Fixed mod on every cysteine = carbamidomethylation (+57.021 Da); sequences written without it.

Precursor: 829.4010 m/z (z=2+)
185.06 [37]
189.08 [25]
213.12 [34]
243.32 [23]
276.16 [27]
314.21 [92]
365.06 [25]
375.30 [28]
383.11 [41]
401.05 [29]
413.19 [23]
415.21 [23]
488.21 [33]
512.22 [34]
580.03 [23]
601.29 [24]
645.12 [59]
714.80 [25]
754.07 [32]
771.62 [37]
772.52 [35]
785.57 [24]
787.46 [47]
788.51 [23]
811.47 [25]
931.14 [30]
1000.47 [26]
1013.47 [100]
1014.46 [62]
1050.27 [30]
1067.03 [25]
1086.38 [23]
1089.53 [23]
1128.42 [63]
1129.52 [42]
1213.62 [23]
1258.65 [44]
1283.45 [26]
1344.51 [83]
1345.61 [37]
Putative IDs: {"DPTSEDPEWILVEK": 0.99}
Mods: none
Chemical formula: C74H112N16O27
Theoretical neutral mass: 1656.7883 Da
Cleavages seen: 11 of 13
Species: Sus scrofa
Observed mass: 1656.787 Da
Order not fixed by the main ion series: P7-E8, E13-K14
Matched peaks: [(276.16, "y2+"), (375.30, "y3+"), (488.21, "y4+"), (601.29, "y5+"), (787.46, "y6+"), (1013.47, "y8+"), (1128.42, "y9+"), (1344.51, "y11+"), (771.62, "y13++"), (213.12, "b2+"), (314.21, "b3+"), (401.05, "b4+"), (645.12, "b6+"), (1283.45, "b11+"), (383.11, "b4-H2O+"), (512.22, "b5-H2O+"), (185.06, "a2+"), (788.51, "y6+ M+1"), (1014.46, "y8+ M+1"), (1129.52, "y9+ M+1"), (1345.61, "y11+ M+1")]

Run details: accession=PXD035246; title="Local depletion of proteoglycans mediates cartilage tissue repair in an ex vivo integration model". This sample is of Sus scrofa domesticus origin. Sample conditions: material: articular cartilage explant; medium: SILAC DMEM with 10% dialyzed FBS, heavy arginine and lysine. Digest: trypsin. Run on Orbitrap Fusion Lumos, fragmented with HCD. Low-resolution MS/MS; allow 0.5 m/z on fragment masses.